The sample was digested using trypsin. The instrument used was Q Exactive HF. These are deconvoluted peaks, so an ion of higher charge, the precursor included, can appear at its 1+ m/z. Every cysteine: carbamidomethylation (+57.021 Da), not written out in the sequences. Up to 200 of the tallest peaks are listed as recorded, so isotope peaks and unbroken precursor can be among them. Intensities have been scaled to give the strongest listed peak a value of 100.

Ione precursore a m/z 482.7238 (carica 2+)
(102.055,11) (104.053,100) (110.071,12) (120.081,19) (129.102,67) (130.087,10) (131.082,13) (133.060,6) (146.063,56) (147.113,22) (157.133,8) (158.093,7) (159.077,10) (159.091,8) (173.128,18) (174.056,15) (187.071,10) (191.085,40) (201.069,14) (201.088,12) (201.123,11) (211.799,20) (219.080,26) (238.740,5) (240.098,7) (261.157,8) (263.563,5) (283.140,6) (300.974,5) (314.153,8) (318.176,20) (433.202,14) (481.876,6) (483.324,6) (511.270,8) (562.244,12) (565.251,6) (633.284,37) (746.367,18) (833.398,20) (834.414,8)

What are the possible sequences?
1) MSLAEDGNK, probability 0.99

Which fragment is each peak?
102.06 immonium E, 104.05 immonium M, 129.10 y1-18, 130.09 y1-17, 147.11 y1, 173.13 int SL-28, 191.09 a2, 201.07 b2-18, 201.09 int AE, 201.12 int SL, 219.08 b2, 261.16 y2, 314.15 b3-18, 318.18 y3, 433.20 y4, 562.24 y5, 633.28 y6, 746.37 y7, 833.40 y8

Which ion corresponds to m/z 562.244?
That peak, m/z 562.244, is y5: the last 5 residues (EDGNK), charge 1+.

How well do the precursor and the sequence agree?
The theoretical value, m/z 482.7238, yields a relative error of -0.1 ppm.